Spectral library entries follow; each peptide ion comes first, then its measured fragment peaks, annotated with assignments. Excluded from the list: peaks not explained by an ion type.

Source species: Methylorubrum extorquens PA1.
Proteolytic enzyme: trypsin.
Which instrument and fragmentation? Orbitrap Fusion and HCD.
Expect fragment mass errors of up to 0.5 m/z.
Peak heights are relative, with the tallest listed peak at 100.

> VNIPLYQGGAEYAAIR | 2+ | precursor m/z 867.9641
mz:175.15 y:7 ann:y1;
mz:197.12 y:4 ann:b2-NH3;
mz:214.13 y:35 ann:b2;
mz:310.27 y:3 ann:b3-NH3;
mz:327.23 y:3 ann:b3;
mz:424.26 y:4 ann:b4;
mz:593.52 y:6 ann:y5;
mz:705.04 y:100 ann:y13++;
mz:761.80 y:30 ann:y14++;
mz:793.58 y:3 ann:y7;
mz:850.69 y:4 ann:y8;
mz:907.66 y:21 ann:y9;
mz:1035.70 y:9 ann:y10;
mz:1198.66 y:15 ann:y11;
mz:1199.78 y:5 ann:y11 iso1;
mz:1311.69 y:3 ann:y12;
mz:1408.84 y:8 ann:y13
How sure: secure